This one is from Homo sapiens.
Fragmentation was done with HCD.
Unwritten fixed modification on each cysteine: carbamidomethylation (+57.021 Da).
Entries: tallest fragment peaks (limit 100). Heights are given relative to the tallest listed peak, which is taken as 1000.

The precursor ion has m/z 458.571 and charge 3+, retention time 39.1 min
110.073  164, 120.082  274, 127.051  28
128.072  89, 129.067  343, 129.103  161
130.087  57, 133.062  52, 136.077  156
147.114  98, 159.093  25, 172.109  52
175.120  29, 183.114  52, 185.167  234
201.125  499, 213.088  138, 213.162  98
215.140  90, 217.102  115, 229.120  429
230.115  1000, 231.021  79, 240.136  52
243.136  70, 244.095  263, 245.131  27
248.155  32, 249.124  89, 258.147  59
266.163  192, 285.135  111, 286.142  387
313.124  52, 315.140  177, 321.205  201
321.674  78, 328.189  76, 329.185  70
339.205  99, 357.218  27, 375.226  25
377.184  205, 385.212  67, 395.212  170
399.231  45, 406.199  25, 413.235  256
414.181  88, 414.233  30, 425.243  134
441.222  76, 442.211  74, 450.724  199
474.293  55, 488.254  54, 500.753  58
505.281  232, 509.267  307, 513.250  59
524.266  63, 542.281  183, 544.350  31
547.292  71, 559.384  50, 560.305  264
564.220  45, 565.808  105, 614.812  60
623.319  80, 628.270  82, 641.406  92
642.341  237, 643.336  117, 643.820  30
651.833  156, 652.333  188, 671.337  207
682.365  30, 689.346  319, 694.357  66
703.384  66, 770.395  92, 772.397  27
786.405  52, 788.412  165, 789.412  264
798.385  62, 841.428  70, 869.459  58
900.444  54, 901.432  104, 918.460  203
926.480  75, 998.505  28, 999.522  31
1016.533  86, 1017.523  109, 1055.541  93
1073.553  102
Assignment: AGDLVEFHKFPN, very strong
Chemical formula: C64H92N16O18; Monoisotopic mass: 1372.6776 Da; Intensity explained: 50%; Species: Homo sapiens; Observed mass: 1372.691 Da
Peak annotations: 133.062: y1; 230.115: y2; 377.184: y3; 505.281: y4; 642.341: y5; 321.674: y5(2+); 789.412: y6; 395.212: y6(2+); 918.460: y7; 1017.523: y8; 509.267: y8(2+); 565.808: y9(2+); 623.319: y10(2+); 651.833: y11(2+); 129.067: b2; 244.095: b3; 213.088: y2-NH3; 488.254: y4-NH3; 900.444: y7-H2O; 901.432: y7-NH3; 450.724: y7-H2O(2+); 500.753: y8-NH3(2+); 614.812: y10-NH3(2+); 286.142: internal-GDL; 328.189: internal-DLV; 385.212: internal-GDLV; 413.235: internal-FHK; 414.181: internal-EFH; 513.250: internal-VEFH; 560.305: internal-FHKF; 110.073: immonium H; 120.082: immonium F; 652.333: y11(2+) M+1